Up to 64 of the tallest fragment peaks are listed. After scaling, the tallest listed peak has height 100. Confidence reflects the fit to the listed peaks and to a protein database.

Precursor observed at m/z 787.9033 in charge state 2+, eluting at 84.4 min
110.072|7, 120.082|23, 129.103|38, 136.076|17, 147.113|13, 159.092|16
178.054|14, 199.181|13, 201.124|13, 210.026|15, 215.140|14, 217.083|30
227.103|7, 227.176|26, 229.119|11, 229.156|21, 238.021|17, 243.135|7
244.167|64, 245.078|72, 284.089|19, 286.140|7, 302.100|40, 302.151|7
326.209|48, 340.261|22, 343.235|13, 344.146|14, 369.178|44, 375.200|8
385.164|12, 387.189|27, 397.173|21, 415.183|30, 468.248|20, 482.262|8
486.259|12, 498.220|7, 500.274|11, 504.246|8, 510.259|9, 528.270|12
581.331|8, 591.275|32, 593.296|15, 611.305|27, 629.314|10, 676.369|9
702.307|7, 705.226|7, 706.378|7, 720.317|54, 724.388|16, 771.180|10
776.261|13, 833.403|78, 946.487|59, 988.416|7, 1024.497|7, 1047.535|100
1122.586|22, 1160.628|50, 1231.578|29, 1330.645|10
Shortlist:
- EGDILTLLESEREA [99%]
Mods: none; Monoisotopic mass: 1573.7835 Da; Precursor error: +5.4 ppm; Matched intensity: 52%; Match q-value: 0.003; Measured neutral mass: 1573.792 Da; Termini: one end was not made by the enzyme; Residues whose order the peaks leave open: E1-D3, R12-A14
Fragment matches:
- 1047.535: y(9)
- 833.403: y(7)
- 946.487: y(8)
- 720.317: y(6)
- 1160.628: y(10)
- 302.100: b(3)
- 591.275: y(5)
- 217.083: int(ES)
- 415.183: b(4)
- 387.189: a(4)
- 611.305: b(6)-18
- 227.176: int(IL)
- 397.173: b(4)-18
- 284.089: b(3)-18
- 724.388: b(7)-18
- 215.140: int(LT)
- 201.124: int(DI-28)
- 199.181: int(IL-28)
- 528.270: b(5)
- 229.119: int(DI)
- 500.274: a(5)
- 629.314: b(6)
- 510.259: b(5)-18
- 504.246: y(4)
- 375.200: y(3)
- 286.140: int(GDI)
- 243.135: int(LE)
- 702.307: y(6)-18

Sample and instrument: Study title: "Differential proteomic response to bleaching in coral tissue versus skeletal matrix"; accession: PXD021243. The study compares how the proteome of coral tissue and skeletal matrix of Montipora capitata responds to thermal bleaching. Colonies were split into clonal halves kept at ambient (about 25 °C) or raised (about 30 °C) temperature. The runs deposited here are skeletal matrix samples from non-bleached corals. Sample details: organism: Montipora capitata; material: skeletal matrix; treatment: non-bleached. Digest: trypsin. Acquisition: HCD on Q Exactive.